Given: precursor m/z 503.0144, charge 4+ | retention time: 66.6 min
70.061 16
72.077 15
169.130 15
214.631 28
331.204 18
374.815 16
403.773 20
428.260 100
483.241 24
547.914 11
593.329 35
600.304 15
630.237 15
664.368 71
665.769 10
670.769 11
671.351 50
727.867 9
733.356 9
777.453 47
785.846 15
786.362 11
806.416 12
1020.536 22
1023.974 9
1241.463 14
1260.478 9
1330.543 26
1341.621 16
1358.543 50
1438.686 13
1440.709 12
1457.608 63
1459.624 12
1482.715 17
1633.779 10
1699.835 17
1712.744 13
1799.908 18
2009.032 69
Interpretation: LPVQDVYSITGIGTVPVGR + a calcium ion in place of two protons (+37.947 Da) (site open) (25%); else another sequence or form (75%)
Measured neutral mass: 2008.028 Da
What each peak is: 214.631 [y(4)++], 331.204 [y(3)], 428.260 [y(4)], 1482.715 [b(14)], 1699.835 [y(16)], 2009.032 [precursor]

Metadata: The sample was prepared from Cuniculiplasma divulgatum. Recorded for this sample: strain: S5 (JCM 30642T); material: cells; medium: modified DSMZ medium 88. Digested with trypsin.